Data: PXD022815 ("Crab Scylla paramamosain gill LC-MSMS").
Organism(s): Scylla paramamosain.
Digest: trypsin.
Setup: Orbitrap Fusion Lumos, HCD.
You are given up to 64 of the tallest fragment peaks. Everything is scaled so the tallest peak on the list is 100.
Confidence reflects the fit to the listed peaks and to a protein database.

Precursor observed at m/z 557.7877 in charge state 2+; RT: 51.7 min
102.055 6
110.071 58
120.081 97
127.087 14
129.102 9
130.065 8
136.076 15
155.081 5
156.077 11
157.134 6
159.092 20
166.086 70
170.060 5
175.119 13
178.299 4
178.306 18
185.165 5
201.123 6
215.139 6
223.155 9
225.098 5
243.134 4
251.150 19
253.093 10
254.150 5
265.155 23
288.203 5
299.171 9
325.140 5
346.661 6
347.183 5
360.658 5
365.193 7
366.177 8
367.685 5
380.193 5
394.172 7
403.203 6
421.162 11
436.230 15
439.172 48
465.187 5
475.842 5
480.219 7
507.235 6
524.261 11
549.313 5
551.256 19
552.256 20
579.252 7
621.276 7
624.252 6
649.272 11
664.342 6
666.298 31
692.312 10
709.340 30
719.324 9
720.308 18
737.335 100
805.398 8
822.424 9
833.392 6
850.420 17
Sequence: WDHLNAIVF - 99%
Modified residues: none
Monoisotopic mass: 1113.5607 Da
Precursor mass error: +0.1 ppm
Backbone bonds with an ion: 6 of 8
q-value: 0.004
Taxon: Scylla paramamosain
Precursor neutral mass: 1113.561 Da
Termini: one end was not made by the enzyme
Assigned peaks: 166.086: y1, 265.155: y2, 439.172: b3, 552.256: b4, 666.298: b5, 737.335: b6, 850.420: b7, 421.162: b3-H2O, 649.272: b5-NH3, 325.140: b5-NH3^2, 719.324: b6-H2O, 720.308: b6-NH3, 360.658: b6-NH3^2, 833.392: b7-NH3, 524.261: a4, 709.340: a6, 822.424: a7, 223.155: internal HL-CO, 225.098: internal DH-CO, 251.150: internal HL, 253.093: internal DH, 299.171: internal LNA, 365.193: internal HLN, 366.177: internal DHL, 436.230: internal HLNA, 480.219: internal DHLN, 110.071: immonium H, 120.081: immonium F, 159.092: immonium W